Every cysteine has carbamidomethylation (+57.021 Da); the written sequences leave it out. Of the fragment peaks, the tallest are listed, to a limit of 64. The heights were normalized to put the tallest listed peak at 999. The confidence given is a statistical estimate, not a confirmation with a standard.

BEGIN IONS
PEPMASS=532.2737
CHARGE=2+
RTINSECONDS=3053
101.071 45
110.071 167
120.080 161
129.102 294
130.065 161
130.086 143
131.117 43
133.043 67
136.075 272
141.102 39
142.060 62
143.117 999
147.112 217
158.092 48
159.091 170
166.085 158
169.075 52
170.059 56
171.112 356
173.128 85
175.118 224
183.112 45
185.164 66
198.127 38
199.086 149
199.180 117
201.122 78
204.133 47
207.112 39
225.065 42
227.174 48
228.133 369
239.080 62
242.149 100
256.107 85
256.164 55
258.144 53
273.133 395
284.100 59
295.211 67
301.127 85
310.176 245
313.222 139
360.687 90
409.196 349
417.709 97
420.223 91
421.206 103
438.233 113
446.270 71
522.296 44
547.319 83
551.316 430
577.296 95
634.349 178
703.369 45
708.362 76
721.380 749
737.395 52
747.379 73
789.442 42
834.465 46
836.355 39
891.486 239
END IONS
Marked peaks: none
Best match: unknown

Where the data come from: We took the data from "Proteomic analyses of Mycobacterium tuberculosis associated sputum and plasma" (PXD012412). Species in the dataset: Mycobacterium tuberculosis and Homo sapiens. Conditions of this sample: extract: FASP tryptic digest. The digest was prepared with trypsin. Peptides were fragmented with HCD and the spectra were recorded on Q Exactive.